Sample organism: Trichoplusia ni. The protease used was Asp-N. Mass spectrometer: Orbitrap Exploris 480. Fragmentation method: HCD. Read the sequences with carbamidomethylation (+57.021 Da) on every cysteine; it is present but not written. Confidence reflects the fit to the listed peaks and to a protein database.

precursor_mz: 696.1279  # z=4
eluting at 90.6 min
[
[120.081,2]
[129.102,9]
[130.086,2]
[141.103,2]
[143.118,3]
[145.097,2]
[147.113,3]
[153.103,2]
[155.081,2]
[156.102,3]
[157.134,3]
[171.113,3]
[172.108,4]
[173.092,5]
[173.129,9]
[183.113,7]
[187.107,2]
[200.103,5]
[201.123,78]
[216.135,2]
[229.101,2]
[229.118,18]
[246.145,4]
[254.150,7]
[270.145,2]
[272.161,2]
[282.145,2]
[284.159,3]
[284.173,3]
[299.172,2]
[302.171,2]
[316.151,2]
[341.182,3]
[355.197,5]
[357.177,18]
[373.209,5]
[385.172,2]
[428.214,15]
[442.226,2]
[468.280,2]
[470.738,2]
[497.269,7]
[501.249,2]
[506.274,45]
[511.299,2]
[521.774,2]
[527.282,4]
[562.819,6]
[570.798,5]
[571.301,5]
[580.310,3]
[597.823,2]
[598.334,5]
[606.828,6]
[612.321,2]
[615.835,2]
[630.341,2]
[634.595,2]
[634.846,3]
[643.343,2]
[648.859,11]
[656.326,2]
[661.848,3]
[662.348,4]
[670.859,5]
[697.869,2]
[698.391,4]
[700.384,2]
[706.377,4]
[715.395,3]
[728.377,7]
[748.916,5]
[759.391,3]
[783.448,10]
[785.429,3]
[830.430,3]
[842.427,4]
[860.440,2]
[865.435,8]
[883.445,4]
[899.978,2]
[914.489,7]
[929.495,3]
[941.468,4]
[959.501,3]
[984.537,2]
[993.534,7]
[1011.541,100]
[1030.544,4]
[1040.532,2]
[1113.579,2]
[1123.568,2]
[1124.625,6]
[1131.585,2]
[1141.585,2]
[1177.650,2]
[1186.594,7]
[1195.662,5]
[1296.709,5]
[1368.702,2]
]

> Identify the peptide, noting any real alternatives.
DIQAVESKLSDVTVTAIPMSGKNIHK - almost certain

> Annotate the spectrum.
1011.541 (y9) | 201.123 (a2) | 506.274 (y9++) | 229.118 (b2) | 357.177 (b3) | 428.214 (b4) | 648.859 (y12++) | 783.448 (y7) | 129.102 (y1-H2O) | 993.534 (y9-H2O) | 497.269 (y9-H2O++) | 1186.594 (b11) | 914.489 (y8) | 254.150 (internal VTA-H2O) | 1124.625 (y10) | 562.819 (y10++) | 173.092 (internal TA) | 373.209 (internal TVTA) | 598.334 (y11++) | 1296.709 (y12) | 748.916 (y14++) | 1195.662 (y11) | 200.103 (internal QA) | 698.391 (y13++) | 527.282 (b5) | 172.108 (internal QA-CO) | 171.113 (internal AV) | 143.118 (internal AV-CO) | 284.173 (y2) | 147.113 (y1) | 284.159 (internal TVT-H2O) | 785.429 (y22+++) | 299.172 (internal QAV) | 984.537 (b9) | 316.151 (internal VES) | 272.161 (internal VTA) | 229.101 (internal PM) | 656.326 (b6) | 511.299 (y4) | 302.171 (internal TVT) | 155.081 (internal TA-H2O) | 501.249 (internal PMSGK) | 1368.702 (b13-H2O) | 145.097 (internal TA-CO) | 216.135 (internal SK) | 1177.650 (y22++) | 130.086 (y1-NH3)

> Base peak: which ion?
The m/z 1011.541 peak is y9, meaning the last 9 residues (PMSGKNIHK), charge 1+.

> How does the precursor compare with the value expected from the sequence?
+3.0 ppm, based on a calculated m/z of 696.1258.

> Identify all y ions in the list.
y1, y2, y4, y7, y8, y9, y10, y11, y12, y13, y14 and y22.

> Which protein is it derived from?
methylated diphthine methylhydrolase (LOC113492194, A0A7E5VAP7), residues 5 to 30.